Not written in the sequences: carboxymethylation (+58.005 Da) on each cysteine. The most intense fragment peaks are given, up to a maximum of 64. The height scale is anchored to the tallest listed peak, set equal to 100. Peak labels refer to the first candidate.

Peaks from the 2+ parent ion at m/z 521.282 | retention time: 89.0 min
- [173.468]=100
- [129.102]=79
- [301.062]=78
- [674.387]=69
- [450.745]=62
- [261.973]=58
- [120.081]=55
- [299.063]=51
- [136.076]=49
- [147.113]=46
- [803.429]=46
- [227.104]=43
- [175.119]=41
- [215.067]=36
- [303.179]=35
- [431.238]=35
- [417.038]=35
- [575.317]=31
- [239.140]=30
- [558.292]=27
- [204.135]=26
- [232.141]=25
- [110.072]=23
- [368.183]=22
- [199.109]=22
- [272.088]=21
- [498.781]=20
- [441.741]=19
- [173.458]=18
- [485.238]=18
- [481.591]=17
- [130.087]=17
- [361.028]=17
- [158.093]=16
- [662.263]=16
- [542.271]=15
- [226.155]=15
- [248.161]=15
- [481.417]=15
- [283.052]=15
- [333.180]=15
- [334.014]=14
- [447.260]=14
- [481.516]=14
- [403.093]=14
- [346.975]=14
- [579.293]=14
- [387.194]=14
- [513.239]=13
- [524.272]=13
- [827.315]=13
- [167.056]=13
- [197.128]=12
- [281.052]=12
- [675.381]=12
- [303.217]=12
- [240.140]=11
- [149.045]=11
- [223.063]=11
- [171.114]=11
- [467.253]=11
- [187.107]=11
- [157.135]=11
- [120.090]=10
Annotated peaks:
- 129.102: y1-H2O
- 130.087: y1-NH3
- 147.113: y1
- 239.140: b2
- 248.161: y2
- 368.183: b3
- 441.741: y8-H2O++
- 447.260: y4
- 450.745: y8++
- 467.253: b4
- 485.238: int EVQQ
- 558.292: y5-NH3
- 575.317: y5
- 674.387: y6
- 803.429: y7
Assignment: (fo)-LPEVQQATK
Posterior probability: 85%
Modified residues: formylation on the N-terminus; Calculated mass: 1040.5502 Da; Matched intensity: 30%; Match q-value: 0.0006; Species: Homo sapiens; Measured neutral mass: 1040.549 Da

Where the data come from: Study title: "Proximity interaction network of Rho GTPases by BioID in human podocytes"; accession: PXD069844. The sample analysed here came from Homo sapiens. The sample: material: immortalized podocytes, streptavidin pulldown; treatment: BioID bait Cdc42; genotype: wild type. The protease here was trypsin. Run on Orbitrap Fusion.